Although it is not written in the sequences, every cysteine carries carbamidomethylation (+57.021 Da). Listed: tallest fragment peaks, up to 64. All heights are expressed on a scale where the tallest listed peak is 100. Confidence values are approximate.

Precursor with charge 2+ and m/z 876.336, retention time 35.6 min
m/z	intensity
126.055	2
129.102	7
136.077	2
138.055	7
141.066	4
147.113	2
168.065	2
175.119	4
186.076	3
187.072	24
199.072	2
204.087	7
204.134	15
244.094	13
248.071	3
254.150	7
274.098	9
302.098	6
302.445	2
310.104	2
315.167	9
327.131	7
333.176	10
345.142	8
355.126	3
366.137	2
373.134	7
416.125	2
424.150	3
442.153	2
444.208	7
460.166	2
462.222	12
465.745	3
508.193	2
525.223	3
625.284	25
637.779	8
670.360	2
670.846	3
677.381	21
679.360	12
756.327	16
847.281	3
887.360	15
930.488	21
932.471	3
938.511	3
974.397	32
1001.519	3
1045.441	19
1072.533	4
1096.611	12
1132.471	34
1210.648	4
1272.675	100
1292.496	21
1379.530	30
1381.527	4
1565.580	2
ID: ADGESCSASMMYQ(deam)EGK
P(correct): 0.99
Lower-ranked matches: none found
Elemental formula: C68H106N18O30S3
Matched intensity: 55%
Cleavages seen: 14 of 15
Protein: Antithrombin-III (SERPINC1, P01008)
Residues: 274-289
Taxon: Homo sapiens
Measured neutral mass: 1750.657 Da
Order taken from the database: A1-D2
Labelled peaks: y1-H2O+ at 129.102 | imm(Y) at 136.077 | y1+ at 147.113 | b2+ at 187.072 | y2+ at 204.134 | b3+ at 244.094 | int(SC) at 248.071 | int(DGE) at 302.098 | y3-H2O+ at 315.167 | y3+ at 333.176 | a4+ at 345.142 | b4-H2O+ at 355.126 | b4+ at 373.134 | b5-H2O+ at 442.153 | y4-H2O+ at 444.208 | b5+ at 460.166 | y4+ at 462.222 | y5+ at 625.284 | y6+ at 756.327 | b9-H2O+ at 847.281 | y7+ at 887.360 | y8+ at 974.397 | y9+ at 1045.441 | y10+ at 1132.471 | y11+ at 1292.496 | y12+ at 1379.530 | y14+ at 1565.580

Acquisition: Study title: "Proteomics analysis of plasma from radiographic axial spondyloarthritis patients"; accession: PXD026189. The material is from Homo sapiens. Experimental condition: material: depleted plasma; treatment: adalimumab; clinical group: axial spondyloarthritis, non-responder. Proteins were proteolysed with trypsin. Mass spectrometer: Q Exactive HF.